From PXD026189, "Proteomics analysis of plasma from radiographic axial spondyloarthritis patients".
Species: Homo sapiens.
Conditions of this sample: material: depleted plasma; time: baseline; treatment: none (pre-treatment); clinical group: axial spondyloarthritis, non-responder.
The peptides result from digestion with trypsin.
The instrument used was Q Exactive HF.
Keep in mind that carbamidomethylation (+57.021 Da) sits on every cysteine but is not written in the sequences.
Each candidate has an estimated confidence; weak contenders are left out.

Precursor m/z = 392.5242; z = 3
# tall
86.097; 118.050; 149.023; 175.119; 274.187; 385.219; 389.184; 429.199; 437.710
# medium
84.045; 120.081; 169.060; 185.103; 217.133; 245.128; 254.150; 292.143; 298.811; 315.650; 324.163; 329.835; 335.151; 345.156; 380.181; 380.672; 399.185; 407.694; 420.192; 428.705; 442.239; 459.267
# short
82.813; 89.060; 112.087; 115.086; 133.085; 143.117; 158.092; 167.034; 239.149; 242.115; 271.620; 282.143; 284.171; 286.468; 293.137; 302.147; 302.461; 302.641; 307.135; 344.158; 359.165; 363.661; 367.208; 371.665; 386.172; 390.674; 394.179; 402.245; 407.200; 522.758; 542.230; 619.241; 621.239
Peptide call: MLMLDSFYR
Confidence in the match: doubtful, 20%
Other candidates: MPRGDSEQVR selected as M+1 (doubtful, 5%)
Another sequence also explains some of the peaks.
Measured neutral mass: 1174.551 Da
Assignments (top candidate): 175.119 y1 +R, 344.158 y5^2+, 522.758 y8^2+ +LML, 245.128 b2 +ML, 158.092 y1-NH3, 335.151 y5-H2O^2+, 217.133 a2, 86.097 imm(L/I), 112.087 imm(R-NH3), 120.081 imm(F)